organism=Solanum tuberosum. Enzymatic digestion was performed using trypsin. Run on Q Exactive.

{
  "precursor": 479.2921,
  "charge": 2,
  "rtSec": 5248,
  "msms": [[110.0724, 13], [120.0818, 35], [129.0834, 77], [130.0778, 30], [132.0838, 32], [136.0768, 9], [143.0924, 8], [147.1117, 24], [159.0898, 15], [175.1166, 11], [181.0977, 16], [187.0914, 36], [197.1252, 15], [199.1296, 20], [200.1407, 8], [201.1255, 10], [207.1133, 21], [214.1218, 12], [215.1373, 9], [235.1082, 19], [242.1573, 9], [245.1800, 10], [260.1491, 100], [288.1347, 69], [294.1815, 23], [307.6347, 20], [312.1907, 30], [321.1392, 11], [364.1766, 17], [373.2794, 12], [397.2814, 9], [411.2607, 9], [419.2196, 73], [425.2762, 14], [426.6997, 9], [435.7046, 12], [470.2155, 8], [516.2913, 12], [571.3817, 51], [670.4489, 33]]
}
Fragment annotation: 147.11 y1 +K, 373.28 y3 +LL, 571.38 y5 +PT, 670.45 y6 +V, 288.13 b2 +TW, 294.18 int(PTL-H2O), 312.19 int(PTL), 411.26 int(VPTL), 425.28 int(PTLL), 159.09 immonium W
Plausible peptides: {"TWVPTLLK": "90%"}
Modifications: none
Elemental formula: C47H76N10O11
Monoisotopic mass: 956.5695 Da
Mass error: +0.1 ppm
Matched intensity: 29%
Observed mass: 956.570 Da
Residues the ladder does not order: T1-W2, P4-T5